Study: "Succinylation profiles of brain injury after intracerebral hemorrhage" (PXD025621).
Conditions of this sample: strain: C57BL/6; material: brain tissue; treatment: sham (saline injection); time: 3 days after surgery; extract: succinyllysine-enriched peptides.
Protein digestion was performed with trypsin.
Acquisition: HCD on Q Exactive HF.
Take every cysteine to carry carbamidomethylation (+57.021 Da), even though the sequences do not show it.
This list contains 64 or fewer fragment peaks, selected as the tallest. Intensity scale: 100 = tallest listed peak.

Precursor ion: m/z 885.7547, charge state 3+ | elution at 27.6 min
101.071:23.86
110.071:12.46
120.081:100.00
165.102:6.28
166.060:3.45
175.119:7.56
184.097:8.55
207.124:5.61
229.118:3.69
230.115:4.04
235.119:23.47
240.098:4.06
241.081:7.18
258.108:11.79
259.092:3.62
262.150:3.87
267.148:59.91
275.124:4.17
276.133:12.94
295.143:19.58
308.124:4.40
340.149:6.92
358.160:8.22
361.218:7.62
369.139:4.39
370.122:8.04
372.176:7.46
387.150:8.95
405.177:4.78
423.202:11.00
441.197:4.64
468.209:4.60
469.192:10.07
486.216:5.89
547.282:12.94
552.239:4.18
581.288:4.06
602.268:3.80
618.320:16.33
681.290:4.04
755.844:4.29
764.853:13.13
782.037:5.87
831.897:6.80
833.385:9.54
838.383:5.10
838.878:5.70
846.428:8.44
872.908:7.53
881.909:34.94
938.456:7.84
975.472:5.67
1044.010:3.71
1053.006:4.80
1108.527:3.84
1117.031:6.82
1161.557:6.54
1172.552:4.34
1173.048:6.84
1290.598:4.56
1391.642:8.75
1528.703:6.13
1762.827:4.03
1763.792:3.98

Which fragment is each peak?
{"175.12": "y1", "262.15": "y2", "361.22": "y3", "547.28": "y5", "618.32": "y6", "846.43": "y7", "975.47": "y8", "1161.56": "y9", "581.29": "y9^2+", "1290.60": "y10", "1391.64": "y11", "1528.70": "y12", "764.85": "y12^2+", "833.39": "y13^2+", "1762.83": "y14", "881.91": "y14^2+", "938.46": "y15^2+", "1117.03": "y18^2+", "295.14": "b2", "423.20": "b3", "552.24": "b4", "681.29": "b5", "755.84": "y12-18^2+", "872.91": "y14-18^2+", "1108.53": "y18-17^2+", "1172.55": "y19-17^2+", "831.90": "b13-18^2+", "267.15": "a2", "207.12": "internal PH-28", "229.12": "internal EV", "230.12": "internal QE-28", "235.12": "internal PH", "240.10": "internal QE-18", "241.08": "internal EE-18", "258.11": "internal QE", "259.09": "internal EE", "275.12": "internal HH", "276.13": "internal FQ", "340.15": "internal EK[Succinyl]-18", "358.16": "internal EK[Succinyl]", "369.14": "internal QEE-18", "372.18": "internal PHH", "387.15": "internal QEE", "405.18": "internal FQE", "486.22": "internal QEEV", "602.27": "internal PHHTE", "101.07": "imm Q", "110.07": "imm H", "120.08": "imm F", "1173.05": "y19-17^2+ isotope"}

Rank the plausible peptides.
FFQEEVIPHHTEWEK[Succinyl]AGEVSR
Estimated confidence: 99%

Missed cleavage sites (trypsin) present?
Missed sites: 0.

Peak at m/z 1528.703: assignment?
m/z 1528.703 represents y12, namely the last 12 residues (HTEWEKAGEVSR), charge 1+.

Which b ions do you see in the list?
b2, b3, b4 and b5.

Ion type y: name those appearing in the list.
y1, y2, y3, y5, y6, y7, y8, y9, y10, y11, y12, y13, y14, y15 and y18.